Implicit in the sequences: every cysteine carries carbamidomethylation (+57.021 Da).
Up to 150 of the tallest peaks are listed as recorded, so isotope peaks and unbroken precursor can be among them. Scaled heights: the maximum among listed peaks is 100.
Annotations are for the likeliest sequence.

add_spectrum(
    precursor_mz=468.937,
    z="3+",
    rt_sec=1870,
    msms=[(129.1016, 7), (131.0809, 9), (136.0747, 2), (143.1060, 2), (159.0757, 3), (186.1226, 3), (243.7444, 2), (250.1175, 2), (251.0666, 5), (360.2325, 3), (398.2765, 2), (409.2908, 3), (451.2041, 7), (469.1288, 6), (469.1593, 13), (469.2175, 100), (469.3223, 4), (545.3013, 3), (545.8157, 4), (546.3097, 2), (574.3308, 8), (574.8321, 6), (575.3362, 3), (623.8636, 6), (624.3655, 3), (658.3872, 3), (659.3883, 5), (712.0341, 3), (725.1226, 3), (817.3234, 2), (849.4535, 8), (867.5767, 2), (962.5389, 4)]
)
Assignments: 360.2325 y_3 +GKR; 849.4535 y_7; 962.5389 y_8 +L; 545.8157 y_9^2+ +K; 574.3308 y_10^2+ +G; 623.8636 y_11^2+ +V; 659.3883 y_12^2+ +A; 159.0757 b_2 +SA; 131.0809 a_2; 186.1226 internal GK; 398.2765 internal VGKL; 574.8321 y_10^2+ 13C; 575.3362 y_10^2+ 13C2; 624.3655 y_11^2+ 13C
Assignment: SAVGKLFNDLGKR
Posterior probability: 0.99
Monoisotopic mass: 1403.7885 Da | Intensity explained: 28% | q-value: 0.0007

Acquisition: Proteolytic enzyme: trypsin. Recorded with HCD fragmentation (instrument: Orbitrap Fusion Lumos).